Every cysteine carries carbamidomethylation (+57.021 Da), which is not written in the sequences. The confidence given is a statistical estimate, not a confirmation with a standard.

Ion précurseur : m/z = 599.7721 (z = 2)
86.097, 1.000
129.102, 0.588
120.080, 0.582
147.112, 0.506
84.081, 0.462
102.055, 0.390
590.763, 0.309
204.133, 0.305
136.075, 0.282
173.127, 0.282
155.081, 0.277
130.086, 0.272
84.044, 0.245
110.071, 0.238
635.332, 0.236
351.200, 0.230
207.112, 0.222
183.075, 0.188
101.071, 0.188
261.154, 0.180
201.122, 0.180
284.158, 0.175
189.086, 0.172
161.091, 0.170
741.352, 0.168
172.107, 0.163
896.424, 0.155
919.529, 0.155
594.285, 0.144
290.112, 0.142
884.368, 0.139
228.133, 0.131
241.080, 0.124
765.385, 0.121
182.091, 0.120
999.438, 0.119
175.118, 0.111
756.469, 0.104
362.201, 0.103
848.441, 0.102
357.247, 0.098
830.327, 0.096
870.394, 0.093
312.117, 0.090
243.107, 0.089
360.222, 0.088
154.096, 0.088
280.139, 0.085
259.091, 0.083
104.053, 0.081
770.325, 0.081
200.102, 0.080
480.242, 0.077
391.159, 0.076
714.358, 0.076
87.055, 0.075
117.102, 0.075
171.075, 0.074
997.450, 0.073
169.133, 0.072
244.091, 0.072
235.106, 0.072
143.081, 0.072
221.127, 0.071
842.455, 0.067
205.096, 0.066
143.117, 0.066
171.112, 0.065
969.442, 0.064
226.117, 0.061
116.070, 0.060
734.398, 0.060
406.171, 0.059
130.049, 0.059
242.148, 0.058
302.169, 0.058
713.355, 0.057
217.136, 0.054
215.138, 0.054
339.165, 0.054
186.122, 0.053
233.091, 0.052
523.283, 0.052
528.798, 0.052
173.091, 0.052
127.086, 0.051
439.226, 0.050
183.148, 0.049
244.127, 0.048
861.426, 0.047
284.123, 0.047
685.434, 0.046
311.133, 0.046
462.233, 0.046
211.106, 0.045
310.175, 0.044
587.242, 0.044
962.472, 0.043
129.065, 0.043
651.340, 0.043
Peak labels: y1 at 147.11; y2 at 204.13; y3 at 351.20; y4 at 480.24; y5 at 594.29; y6 at 741.35; y7 at 870.39; y8 at 999.44; b2 at 200.10; y1-H2O at 129.10; y1-NH3 at 130.09; y2-H2O at 186.12; y4-H2O at 462.23; b2-H2O at 182.09; b2-NH3 at 183.08; b3-H2O at 311.13; b3-NH3 at 312.12; b5-H2O at 587.24; b7-H2O at 830.33; a1 at 101.07; a2 at 172.11; prec-H2O²⁺ at 590.76; internal-EFN at 391.16; imm(E-H2O) at 84.04; imm(K-NH3) at 84.08; imm(N) at 87.06; imm(E) at 102.06; imm(F) at 120.08
Call: QAEEFNEFGK (confidence 0.99)
Mods: none; Formula: C53H75N13O19; Matched intensity: 42%; Bonds covered: 8 of 9; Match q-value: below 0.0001; From protein: AIG1-type G domain-containing protein (A0A671UBE0); Protein positions: 910-919; Species: Sparus aurata; Precursor neutral mass: 1197.530 Da; Order taken from the database: Q1-A2

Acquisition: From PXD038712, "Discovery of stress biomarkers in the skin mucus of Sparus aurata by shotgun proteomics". Source organism: Sparus aurata. Recorded for this sample: material: skin mucus; treatment: hypoxia. Proteins were digested with trypsin. These spectra were measured on Q Exactive.